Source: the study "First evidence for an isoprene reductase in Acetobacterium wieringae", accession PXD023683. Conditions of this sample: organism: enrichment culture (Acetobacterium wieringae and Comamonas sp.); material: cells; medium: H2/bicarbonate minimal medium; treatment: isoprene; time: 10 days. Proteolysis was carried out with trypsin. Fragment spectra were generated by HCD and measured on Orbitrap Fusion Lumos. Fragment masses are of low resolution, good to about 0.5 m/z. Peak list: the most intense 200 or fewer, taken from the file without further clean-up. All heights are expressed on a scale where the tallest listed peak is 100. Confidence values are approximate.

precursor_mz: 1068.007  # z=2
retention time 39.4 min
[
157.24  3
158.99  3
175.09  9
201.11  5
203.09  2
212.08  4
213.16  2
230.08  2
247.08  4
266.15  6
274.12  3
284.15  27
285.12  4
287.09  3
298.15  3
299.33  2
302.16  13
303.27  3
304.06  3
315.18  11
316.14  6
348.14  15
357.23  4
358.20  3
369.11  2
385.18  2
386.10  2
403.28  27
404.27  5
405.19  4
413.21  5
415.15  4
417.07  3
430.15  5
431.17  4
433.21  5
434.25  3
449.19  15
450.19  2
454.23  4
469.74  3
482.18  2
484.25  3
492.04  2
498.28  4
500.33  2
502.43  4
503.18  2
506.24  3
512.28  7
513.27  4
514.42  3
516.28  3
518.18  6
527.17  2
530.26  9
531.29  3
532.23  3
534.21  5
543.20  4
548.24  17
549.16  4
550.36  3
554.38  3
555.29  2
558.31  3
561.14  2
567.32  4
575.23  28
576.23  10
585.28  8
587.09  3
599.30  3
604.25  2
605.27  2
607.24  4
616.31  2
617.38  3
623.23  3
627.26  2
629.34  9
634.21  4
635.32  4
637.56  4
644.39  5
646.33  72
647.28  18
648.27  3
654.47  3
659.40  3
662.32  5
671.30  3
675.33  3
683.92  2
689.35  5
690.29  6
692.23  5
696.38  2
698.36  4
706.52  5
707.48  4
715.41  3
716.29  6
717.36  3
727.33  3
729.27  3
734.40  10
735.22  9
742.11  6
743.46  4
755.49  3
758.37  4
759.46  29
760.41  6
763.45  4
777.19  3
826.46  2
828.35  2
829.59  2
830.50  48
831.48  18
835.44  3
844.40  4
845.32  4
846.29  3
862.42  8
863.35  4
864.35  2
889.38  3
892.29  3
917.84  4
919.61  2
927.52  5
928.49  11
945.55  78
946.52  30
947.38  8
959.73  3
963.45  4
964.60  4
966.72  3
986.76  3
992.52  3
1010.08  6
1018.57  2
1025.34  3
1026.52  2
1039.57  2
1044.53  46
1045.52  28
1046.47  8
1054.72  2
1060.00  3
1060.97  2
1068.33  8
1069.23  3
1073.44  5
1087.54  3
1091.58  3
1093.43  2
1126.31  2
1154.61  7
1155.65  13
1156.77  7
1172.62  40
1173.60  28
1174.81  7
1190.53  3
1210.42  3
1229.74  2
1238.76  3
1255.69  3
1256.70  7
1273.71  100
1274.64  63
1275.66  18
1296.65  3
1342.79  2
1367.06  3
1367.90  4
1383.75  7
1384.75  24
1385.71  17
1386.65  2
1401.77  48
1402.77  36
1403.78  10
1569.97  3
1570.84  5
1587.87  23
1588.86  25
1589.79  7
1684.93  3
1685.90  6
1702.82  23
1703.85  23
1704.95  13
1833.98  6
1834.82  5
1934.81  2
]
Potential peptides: {"VTTMDWQTQVDAIAGDVER": 0.99}
Share of listed intensity explained: 64%
Neutral mass: 2133.999 Da
Assignments: y1 (175.09), b2 (201.11), b3-H2O (284.15), b3 (302.16), y3 (403.28), y3 13C (404.27), b4-H2O (415.15), b4 (433.21), y4-H2O (500.33), b5-H2O (530.26), b5-H2O 13C (531.29), b5 (548.24), b5 13C (549.16), y5-NH3 (558.31), y5 (575.23), y5 13C (576.23), y6-NH3 (629.34), y6 (646.33), y6 13C (647.28), b6-H2O (716.29), b6-H2O 13C (717.36), b6 (734.40), y7 (759.46), y7 13C (760.41), y8 (830.50), y8 13C (831.48), b7-H2O (844.40), b7-NH3 (845.32), b7 (862.42), b7 13C (863.35), y9-H2O (927.52), y9-NH3 (928.49), y9 (945.55), b8 (963.45), y10 (1044.53), y10 13C (1045.52), b9 (1091.58), y11-H2O (1154.61), y11-NH3 (1155.65), y11-NH3 13C (1156.77), y11 (1172.62), b10 (1190.53), y12-H2O (1255.69), y12-NH3 (1256.70), y12 (1273.71), y12 13C (1274.64), y13-H2O (1383.75), y13-NH3 (1384.75), y13-NH3 13C (1385.71), y13 (1401.77), y13 13C (1402.77), y14-NH3 (1570.84), y14 (1587.87), y14 13C (1588.86), y15-H2O (1684.93), y15 (1702.82), y15 13C (1703.85), y16 (1833.98), y16 13C (1834.82)